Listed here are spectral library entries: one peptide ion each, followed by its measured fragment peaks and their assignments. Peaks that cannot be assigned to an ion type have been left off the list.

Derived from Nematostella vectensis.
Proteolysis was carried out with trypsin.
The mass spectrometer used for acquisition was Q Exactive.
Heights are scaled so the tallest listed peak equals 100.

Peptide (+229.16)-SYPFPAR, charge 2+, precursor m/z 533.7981
112.087 11 imm R-NH3
120.081 3 imm F
136.075 5 imm Y
141.102 8 int. PA-CO
157.108 3 y1-H2O
158.092 12 y1-NH3
169.097 16 int. PA
175.118 100 y1
217.133 5 int. PF-CO
229.129 9 y2-NH3
230.169 37 tag ion
245.127 6 int. PF
289.206 9 a1
317.201 32 b1
326.181 49 y3-NH3
343.207 12 y3
452.269 16 a2
462.253 5 b2-H2O
480.264 71 b2
524.790 6 p-H2O++
570.301 7 y5-NH3
577.316 20 b3
587.328 28 y5
696.389 28 a4
724.383 65 b4
733.364 3 y6-NH3
750.390 13 y6
821.436 3 b5
864.478 10 a6
892.480 8 b6
Estimated probability: 99%

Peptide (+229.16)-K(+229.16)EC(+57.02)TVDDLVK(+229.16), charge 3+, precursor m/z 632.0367
230.169 74 tag ion
376.274 61 y1
475.342 32 y2
559.431 9 a1
587.425 9 b1
588.426 36 y3
688.473 11 a2
703.451 26 y4
716.468 17 b2
818.479 23 y5
848.503 11 a3
876.497 14 b3
917.547 6 y6
949.552 30 a4
977.546 33 b4
1048.619 18 a5
1076.613 11 b5
1191.639 49 b6
1306.666 100 b7
1419.749 23 b8
1518.818 10 b9
Estimated probability: 99%